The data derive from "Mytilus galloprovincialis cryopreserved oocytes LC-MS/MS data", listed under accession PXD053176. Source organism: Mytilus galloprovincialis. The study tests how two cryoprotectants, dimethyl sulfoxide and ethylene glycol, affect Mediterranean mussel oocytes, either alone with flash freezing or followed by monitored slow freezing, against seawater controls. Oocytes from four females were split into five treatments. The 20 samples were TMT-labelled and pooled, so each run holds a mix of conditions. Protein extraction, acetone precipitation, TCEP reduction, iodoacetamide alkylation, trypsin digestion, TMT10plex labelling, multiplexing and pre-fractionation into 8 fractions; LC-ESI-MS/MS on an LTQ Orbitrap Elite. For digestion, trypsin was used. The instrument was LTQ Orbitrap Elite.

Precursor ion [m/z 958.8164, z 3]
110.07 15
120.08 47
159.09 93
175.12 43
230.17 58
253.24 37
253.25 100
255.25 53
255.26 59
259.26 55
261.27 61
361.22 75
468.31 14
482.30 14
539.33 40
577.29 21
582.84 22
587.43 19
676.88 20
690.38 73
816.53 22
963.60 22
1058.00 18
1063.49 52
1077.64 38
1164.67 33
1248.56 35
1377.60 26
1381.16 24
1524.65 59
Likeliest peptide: [TMT6plex]-K[TMT6plex]ASAFNSWFENAEEDLTDSVR, probability 99%
Theoretical neutral mass: 2873.4237 Da; Matched intensity: 59%; Cleavages seen: 12 of 20; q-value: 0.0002; From protein: Spectrin alpha (MGAL_10B045158, A0A8B6D810); Residues: 2056-2076; Observed mass: 2873.427 Da; Residues whose order the peaks leave open: A2-A4, W8-F9, N11-A12, E13-D15, T17-D18, S19-V20
Peaks accounted for: 120.08 immonium F, 159.09 immonium W, 175.12 y1, 230.17 cleaved tag, 361.22 y3, 482.30 b5++, 539.33 b6++, 577.29 y5, 582.84 b7++, 587.43 b1, 690.38 y6, 816.53 b4, 963.60 b5, 1063.49 y9, 1077.64 b6, 1164.67 b7, 1248.56 y11, 1377.60 y12